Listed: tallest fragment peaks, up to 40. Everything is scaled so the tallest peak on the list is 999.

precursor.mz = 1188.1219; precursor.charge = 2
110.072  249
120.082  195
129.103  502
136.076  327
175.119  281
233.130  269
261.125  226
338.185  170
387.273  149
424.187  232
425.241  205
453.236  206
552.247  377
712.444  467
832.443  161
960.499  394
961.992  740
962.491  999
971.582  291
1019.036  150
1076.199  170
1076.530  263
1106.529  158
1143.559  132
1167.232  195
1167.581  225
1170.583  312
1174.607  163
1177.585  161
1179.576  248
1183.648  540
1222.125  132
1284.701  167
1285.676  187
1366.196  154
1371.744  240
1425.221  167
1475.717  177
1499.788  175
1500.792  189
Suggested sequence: [-17.0265]-QLDIPYYQSTPDMKPLDIVR (90%)
Modified residues: cyclisation to pyroglutamate on the N-terminus
Chemical formula: C108H167N25O33S
Calculated monoisotopic mass: 2374.1879 Da
Matched intensity: 54%
Source protein: Signal recognition particle protein (ffh, Q72DT9)
Residues: 153-172
Neutral mass: 2374.229 Da
Order not shown by the fragments: Q1-I4, P5-Y7, P11-D12, M13-K14, P15-D17, I18-V19
Fragment matches:
  175.119 y1
  387.273 y3
  712.444 y6
  971.582 y8
  1183.648 y10
  1284.701 y11
  1371.744 y12
  1499.788 y13
  961.992 y16^2+
  453.236 b4
  425.241 a4
  1179.576 precursor-NH3^2+
  424.187 internal-PYY
  552.247 internal-PYYQ
  136.076 imm Y
  962.491 y16^2+ 13C
  1500.792 y13 13C

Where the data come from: Species listed for the study: Nitratidesulfovibrio vulgaris str. Hildenborough and Methanococcus maripaludis S2. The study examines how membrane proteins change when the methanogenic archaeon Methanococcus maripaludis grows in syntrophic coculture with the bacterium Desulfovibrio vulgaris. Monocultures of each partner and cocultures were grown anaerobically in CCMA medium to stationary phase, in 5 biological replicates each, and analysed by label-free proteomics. Sample conditions: material: whole cells; medium: CCMA medium, anaerobic, 37 °C; time: stationary phase. Digested with trypsin. The peptide ions were fragmented by HCD; the mass spectrometer was Orbitrap Exploris 480.